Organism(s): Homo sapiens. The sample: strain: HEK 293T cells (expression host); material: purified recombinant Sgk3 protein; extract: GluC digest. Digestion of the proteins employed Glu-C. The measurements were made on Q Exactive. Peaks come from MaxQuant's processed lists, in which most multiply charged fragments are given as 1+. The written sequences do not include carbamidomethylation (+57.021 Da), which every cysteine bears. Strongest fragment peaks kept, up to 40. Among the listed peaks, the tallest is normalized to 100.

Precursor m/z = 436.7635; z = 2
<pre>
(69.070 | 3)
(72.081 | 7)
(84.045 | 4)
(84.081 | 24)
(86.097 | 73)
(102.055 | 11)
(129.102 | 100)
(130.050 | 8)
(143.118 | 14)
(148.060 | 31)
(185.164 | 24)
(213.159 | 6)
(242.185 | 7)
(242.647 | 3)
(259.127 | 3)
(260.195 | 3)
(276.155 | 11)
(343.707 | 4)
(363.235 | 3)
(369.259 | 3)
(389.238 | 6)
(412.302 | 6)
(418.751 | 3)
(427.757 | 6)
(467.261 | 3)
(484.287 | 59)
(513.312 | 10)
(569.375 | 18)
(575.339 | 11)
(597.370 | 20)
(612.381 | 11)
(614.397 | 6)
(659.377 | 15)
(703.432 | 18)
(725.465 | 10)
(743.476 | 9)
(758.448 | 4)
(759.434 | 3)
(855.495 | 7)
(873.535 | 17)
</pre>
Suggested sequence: IVRDIKE, 0.99
Elemental formula: C38H69N11O12; Error: -0.3 ppm; Intensity explained: 60%; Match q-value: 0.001; Precursor neutral mass: 871.512 Da
Interpreted peaks: y1 +E at 148.060 | y2 +K at 276.155 | y3 +I at 389.238 | y6 +VRD at 759.434 | b2 +IV at 213.159 | b3 +R at 369.259 | b4 +D at 484.287 | b4^2 at 242.647 | b5 +I at 597.370 | b6 +K at 725.465 | b6^2 at 363.235 | y1-18 at 130.050 | y2-17 at 259.127 | b4-17 at 467.261 | a2 at 185.164 | a5 at 569.375 | parent-18^2 at 427.757 | internal IK at 242.185 | internal RDIK at 513.312 | imm. V at 72.081 | imm. E-18 at 84.045 | imm. K-17 at 84.081 | imm. L/I at 86.097 | imm. E at 102.055